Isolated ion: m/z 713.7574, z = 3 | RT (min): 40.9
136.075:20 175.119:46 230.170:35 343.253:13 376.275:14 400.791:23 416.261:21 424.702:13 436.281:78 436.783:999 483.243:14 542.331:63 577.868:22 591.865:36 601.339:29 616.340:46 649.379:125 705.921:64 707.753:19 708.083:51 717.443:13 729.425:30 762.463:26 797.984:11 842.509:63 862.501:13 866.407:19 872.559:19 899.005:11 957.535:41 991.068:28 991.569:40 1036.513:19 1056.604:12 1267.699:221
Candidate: (tmt)-IK(tmt)GDPNVDLIAEQIR
Assignment confidence: 0.99
Mods: a TMT 6/10/11-plex tag on the N-terminus and a TMT 6/10/11-plex tag on K2
Theoretical neutral mass: 2138.2465 Da
Matched intensity: 86%
Backbone bonds with an ion: 10 of 14
Source protein: biotin carboxylase (DQK91_13285, A0A6P1ZGI6)
Measured neutral mass: 2138.250 Da
Identified fragments: 175.119 = y1; 416.261 = y3; 616.340 = y5; 729.425 = y6; 842.509 = y7; 957.535 = y8; 1056.604 = y9; 1267.699 = y11; 899.005 = y14^2+; 343.253 = b1; 872.559 = b4; 436.783 = b4^2+; 542.331 = b6^2+; 591.865 = b7^2+; 649.379 = b8^2+; 705.921 = b9^2+; 762.463 = b10^2+; 797.984 = b11^2+; 862.501 = b12^2+; 707.753 = precursor-18^3+; 708.083 = precursor-17^3+; 230.170 = intact tag

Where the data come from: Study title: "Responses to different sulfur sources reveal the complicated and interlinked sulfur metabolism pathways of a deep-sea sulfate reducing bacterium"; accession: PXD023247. The sample under study is from Oceanidesulfovibrio marinus. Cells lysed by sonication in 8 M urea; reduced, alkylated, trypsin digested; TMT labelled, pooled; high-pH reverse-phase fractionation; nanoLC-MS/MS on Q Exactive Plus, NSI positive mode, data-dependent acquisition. Recorded for this sample: run type: fraction series; strain: CS1; material: cells. Digestion enzyme: trypsin. The peptide ions were fragmented by HCD; the mass spectrometer was Q Exactive Plus.